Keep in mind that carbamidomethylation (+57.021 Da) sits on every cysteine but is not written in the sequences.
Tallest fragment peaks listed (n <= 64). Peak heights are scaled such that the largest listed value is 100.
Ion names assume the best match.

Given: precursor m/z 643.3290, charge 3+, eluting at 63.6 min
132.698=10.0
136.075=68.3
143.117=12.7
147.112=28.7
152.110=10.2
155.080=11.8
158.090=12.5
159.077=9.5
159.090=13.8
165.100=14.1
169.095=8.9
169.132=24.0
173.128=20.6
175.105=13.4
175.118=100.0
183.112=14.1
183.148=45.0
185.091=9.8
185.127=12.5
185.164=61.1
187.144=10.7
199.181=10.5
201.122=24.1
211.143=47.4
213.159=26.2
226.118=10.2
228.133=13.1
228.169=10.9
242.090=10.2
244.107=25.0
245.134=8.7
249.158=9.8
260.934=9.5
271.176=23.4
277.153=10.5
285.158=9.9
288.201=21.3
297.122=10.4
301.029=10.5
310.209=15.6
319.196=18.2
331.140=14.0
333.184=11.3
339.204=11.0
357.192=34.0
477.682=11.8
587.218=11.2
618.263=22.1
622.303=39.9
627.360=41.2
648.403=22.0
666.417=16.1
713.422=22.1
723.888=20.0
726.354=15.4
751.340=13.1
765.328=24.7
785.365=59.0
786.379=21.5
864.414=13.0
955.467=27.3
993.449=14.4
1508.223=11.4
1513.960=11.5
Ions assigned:
147.11	y1
319.20	y3
622.30	y6
785.37	y7
955.47	y9
786.38	y14^2
666.42	b6
339.20	b3-18
648.40	b6-18
201.12	a2
310.21	internal PLV
331.14	internal CGL
136.08	imm Y
Match: EVKPLVFCGLYSTDTAK (probable, 90%)
Mods: only the fixed ones
Molecular formula: C87H138N20O27S
Precursor error: -5.7 ppm
Intensity explained: 28%
Protein match: Elongation factor 4 (lepA, A0A0K2GGF0)
Species: Nitrospira moscoviensis

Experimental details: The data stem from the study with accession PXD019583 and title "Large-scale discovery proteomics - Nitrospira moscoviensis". Sampled organism(s): Nitrospira moscoviensis. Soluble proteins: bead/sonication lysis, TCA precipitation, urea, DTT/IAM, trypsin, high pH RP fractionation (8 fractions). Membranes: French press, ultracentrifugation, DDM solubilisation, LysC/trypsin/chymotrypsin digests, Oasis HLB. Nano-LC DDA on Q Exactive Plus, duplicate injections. Conditions of this sample: run type: fraction series; strain: M-1; genome: NZ_CP011801.1; material: cells; medium: NOB mineral salts medium with nitrite; setting: membrane bioreactor, steady state; extract: soluble protein fraction, high pH reversed-phase fractionated; fraction: high pH fraction 6. Proteolysis was carried out with trypsin.